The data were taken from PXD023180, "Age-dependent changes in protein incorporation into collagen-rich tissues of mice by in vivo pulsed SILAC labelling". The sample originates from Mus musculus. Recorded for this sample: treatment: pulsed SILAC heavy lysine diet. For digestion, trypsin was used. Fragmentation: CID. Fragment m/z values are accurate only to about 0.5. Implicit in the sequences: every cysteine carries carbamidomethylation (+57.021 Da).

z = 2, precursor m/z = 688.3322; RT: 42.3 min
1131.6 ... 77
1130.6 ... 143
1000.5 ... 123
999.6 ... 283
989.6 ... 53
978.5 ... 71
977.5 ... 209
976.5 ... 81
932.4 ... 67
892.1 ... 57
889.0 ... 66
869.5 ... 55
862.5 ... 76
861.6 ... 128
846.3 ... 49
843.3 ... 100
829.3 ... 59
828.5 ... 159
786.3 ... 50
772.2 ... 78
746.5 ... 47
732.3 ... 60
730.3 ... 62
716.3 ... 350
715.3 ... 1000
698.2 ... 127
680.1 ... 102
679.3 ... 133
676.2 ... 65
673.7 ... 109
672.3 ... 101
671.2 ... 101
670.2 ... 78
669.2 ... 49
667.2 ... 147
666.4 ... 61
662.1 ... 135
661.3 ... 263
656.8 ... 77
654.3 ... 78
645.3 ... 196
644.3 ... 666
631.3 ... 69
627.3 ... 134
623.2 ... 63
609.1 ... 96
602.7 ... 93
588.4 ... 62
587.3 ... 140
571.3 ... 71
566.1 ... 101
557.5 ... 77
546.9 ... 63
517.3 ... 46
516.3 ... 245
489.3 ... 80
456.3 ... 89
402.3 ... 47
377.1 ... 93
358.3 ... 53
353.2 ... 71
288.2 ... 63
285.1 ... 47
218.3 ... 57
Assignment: NMMGNIAGANNLR 99%
Monoisotopic mass: 1374.6496 Da; Protein's organism: Mus musculus; Precursor neutral mass: 1374.650 Da
Ions assigned: 288.2 y2 | 402.3 y3 | 516.3 y4 | 587.3 y5 | 644.3 y6 | 715.3 y7 | 358.3 y7++ | 828.5 y8 | 999.6 y10 | 1130.6 y11 | 566.1 y11++ | 631.3 y12++ | 377.1 b3 | 661.3 b6 | 732.3 b7 | 627.3 y6-NH3 | 843.3 b9-NH3 | 218.3 a2 | 679.3 precursor-H2O++ | 517.3 y4 iso1 | 588.4 y5 iso1 | 645.3 y6 iso1 | 716.3 y7 iso1 | 829.3 y8 iso1 | 1000.5 y10 iso1 | 1131.6 y11 iso1